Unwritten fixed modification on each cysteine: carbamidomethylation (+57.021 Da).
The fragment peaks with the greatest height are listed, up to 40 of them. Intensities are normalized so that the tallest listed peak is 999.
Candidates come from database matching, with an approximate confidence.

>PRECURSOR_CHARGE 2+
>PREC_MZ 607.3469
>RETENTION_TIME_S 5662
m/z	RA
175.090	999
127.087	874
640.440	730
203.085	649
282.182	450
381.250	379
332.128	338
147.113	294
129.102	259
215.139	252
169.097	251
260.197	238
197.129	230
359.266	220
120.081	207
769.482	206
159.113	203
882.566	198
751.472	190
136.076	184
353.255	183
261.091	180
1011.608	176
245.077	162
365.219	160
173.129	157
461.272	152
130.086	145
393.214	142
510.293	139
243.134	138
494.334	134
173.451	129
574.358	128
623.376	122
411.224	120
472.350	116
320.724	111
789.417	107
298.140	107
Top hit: AMEIEPALVLK
Conf.: secure, 99%
Mods: none
Elemental formula: C55H96N12O16S
Matched intensity: 68%
Backbone bonds with an ion: 8 of 10
Order not fixed by the main ion series: A1-M2, P6-A7
Marked peaks:
- a2, 175.090
- y6, 640.440
- b2, 203.085
- PAL internal, 282.182
- PALV internal, 381.250
- b3, 332.128
- y1, 147.113
- y1-H2O, 129.102
- EI-CO internal, 215.139
- PA internal, 169.097
- y2, 260.197
- y3, 359.266
- y7, 769.482
- y8, 882.566
- y7-H2O, 751.472
- ME internal, 261.091
- y9, 1011.608
- y1-NH3, 130.086
- EI internal, 243.134
- PALVL internal, 494.334
- IEPA internal, 411.224
- y4, 472.350
- y6++, 320.724
- EPA internal, 298.140

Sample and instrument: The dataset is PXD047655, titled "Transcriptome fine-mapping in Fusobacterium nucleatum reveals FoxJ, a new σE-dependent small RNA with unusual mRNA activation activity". The sample was taken from Fusobacterium nucleatum subsp. nucleatum ATCC 23726. Recorded for this sample: strain: ATCC 23726; material: cells; genome: NZ_CP028109.1. The proteins were cleaved with trypsin. Precursors were fragmented using HCD; instrument: Orbitrap Fusion.